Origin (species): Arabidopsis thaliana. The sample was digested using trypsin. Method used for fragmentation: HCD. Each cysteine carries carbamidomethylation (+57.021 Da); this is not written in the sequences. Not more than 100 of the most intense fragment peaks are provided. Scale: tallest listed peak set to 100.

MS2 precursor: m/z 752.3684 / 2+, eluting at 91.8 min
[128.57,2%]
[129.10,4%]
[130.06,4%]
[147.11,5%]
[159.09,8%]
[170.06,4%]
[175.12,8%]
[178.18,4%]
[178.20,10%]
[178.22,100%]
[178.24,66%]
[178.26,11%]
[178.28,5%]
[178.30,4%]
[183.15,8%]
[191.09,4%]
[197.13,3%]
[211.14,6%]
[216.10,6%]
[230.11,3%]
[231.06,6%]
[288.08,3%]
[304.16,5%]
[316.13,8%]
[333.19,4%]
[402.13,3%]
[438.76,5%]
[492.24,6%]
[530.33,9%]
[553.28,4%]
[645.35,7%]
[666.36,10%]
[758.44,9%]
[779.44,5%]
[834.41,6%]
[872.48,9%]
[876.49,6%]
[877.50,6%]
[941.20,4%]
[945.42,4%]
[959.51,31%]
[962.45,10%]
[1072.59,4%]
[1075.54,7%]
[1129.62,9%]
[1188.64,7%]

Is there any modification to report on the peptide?
The answer is no.

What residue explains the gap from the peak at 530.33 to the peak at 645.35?
They sit 115.02 apart, and that matches aspartate (D) (residue mass 115.03).

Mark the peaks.
175.12 y1 +R | 304.16 y2 +E | 530.33 y4 +LI | 645.35 y5 +D | 758.44 y6 +L | 872.48 y7 +N | 959.51 y8 +S | 1072.59 y9 +L | 1129.62 y10 +G | 231.06 b2 +DD | 288.08 b3 +G

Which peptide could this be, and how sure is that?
{"DDGSGLSNLDLIER": "99%"}

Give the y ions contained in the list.
y1, y2, y4, y5, y6, y7, y8, y9 and y10.

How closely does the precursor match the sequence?
Theoretical m/z 752.3679; mass error +0.7 ppm.